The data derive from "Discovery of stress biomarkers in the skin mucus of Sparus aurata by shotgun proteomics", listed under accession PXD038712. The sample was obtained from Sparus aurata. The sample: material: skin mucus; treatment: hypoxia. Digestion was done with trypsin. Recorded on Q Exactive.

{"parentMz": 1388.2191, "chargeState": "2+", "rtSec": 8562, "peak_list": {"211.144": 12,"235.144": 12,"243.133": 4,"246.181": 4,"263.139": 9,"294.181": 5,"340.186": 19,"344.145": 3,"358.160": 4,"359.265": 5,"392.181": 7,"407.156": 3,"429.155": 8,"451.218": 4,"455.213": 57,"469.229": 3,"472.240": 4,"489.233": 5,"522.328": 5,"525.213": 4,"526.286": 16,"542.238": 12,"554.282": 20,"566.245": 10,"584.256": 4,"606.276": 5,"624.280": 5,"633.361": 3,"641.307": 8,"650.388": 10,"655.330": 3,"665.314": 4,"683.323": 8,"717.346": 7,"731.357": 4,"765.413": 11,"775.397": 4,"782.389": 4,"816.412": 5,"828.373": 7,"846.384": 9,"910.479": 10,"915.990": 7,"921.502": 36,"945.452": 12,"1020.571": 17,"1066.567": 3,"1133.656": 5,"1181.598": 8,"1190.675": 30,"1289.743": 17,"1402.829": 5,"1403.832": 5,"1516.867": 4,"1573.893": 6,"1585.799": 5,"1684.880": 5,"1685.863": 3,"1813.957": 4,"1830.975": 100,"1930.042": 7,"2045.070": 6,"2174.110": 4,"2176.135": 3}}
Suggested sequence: YVEPIEDVPC[Carbamidomethyl]GNIVGLVGVDQYLVK
Probability: 0.99
PTMs: carbamidomethylation on C10; Chemical formula: C126H199N29O39S; Calculated mass: 2774.4201 Da; Precursor error: +1.3 ppm; Share of listed intensity explained: 80%; Bonds covered: 20 of 24; Residues the ladder does not order: Y1-V2, P9-C10, G18-V19, V24-K25
Fragment ions:
211.144: int. PI
235.144: a2
243.133: int. IE
246.181: y2
263.139: b2
340.186: int. EPI
344.145: int. EDV
358.160: int. IED
359.265: y3
392.181: b3
407.156: int. DQY
429.155: int. PC[Carbamidomethyl]GN
455.213: int. PIED
469.229: int. EPIE
489.233: b4
522.328: y4
542.238: int. PC[Carbamidomethyl]GNI
554.282: int. PIEDV
633.361: y5-NH3
641.307: int. PC[Carbamidomethyl]GNIV
650.388: y5
731.357: b6
765.413: y6
828.373: b7-H2O
846.384: b7
915.990: y17^2
921.502: y8
945.452: b8
1020.571: y9
1133.656: y10
1190.675: y11
1289.743: y12
1402.829: y13
1403.832: y13 13C
1516.867: y14
1573.893: y15
1813.957: y17-NH3
1830.975: y17
1930.042: y18
2045.070: y19
2174.110: y20